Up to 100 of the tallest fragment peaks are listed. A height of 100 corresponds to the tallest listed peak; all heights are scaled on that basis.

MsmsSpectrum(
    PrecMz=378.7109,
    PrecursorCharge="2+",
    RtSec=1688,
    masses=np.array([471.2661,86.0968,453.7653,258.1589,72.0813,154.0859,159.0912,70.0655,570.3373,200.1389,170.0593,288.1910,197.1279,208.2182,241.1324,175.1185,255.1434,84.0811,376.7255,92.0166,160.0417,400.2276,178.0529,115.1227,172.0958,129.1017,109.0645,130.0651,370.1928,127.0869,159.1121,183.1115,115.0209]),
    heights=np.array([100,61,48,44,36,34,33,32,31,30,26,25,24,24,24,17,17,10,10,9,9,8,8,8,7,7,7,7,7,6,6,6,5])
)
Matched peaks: 175.1185 y1; 400.2276 y4; 471.2661 y5; 570.3373 y6; 255.1434 y2-NH3; 258.1589 a2; 370.1928 parent-NH3++; 70.0655 immonium P; 72.0813 immonium V; 159.0912 immonium W
Interpretation: WVAGAPR
ID confidence: secure
Alternative assignments: none in contention
Modified residues: none
Calculated mass: 755.4079 Da
Source protein: Bifunctional aldehyde dehydrogenase/enoyl-CoA hydratase (RAM_07940, A0A9R0U6Z7)
Protein's organism: Amycolatopsis mediterranei
Measured neutral mass: 755.407 Da
Order not fixed by the main ion series: G4-P6

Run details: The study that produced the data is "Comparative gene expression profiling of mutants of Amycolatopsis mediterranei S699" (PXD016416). In terms of species, the sample is from Amycolatopsis mediterranei S699. The sample: material: cells. Digestion enzyme: trypsin. Acquisition instrument: Q Exactive.